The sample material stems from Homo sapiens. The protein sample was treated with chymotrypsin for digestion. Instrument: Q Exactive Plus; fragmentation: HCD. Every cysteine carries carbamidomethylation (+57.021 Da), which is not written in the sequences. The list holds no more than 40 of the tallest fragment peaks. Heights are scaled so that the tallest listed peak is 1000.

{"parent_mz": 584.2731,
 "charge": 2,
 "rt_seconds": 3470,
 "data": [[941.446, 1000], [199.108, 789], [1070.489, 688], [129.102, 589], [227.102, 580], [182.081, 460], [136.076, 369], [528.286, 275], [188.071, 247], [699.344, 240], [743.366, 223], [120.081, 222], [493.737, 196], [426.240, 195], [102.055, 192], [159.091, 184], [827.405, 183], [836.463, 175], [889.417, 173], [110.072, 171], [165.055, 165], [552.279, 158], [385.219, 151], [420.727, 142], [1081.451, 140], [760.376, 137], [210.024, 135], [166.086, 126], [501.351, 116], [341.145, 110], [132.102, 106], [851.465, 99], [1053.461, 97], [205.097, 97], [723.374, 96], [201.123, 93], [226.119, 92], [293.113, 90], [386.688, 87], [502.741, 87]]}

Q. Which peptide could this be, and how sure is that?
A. PENQFRVDY (firm, 99%)

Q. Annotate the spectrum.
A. 102.055 = immonium E; 120.081 = immonium F; 136.076 = immonium Y; 182.081 = y1; 199.108 = a2; 227.102 = b2; 341.145 = b3; 386.688 = b6++; 493.737 = b8++; 552.279 = y4; 699.344 = y5; 827.405 = y6; 941.446 = y7; 1053.461 = y8-NH3; 1070.489 = y8

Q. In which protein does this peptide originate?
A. Guanine nucleotide-binding protein G(s) subunit alpha isoforms short (GNAS, P63092), residues 122 to 130.

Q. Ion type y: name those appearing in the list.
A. y1, y4, y5, y6, y7 and y8.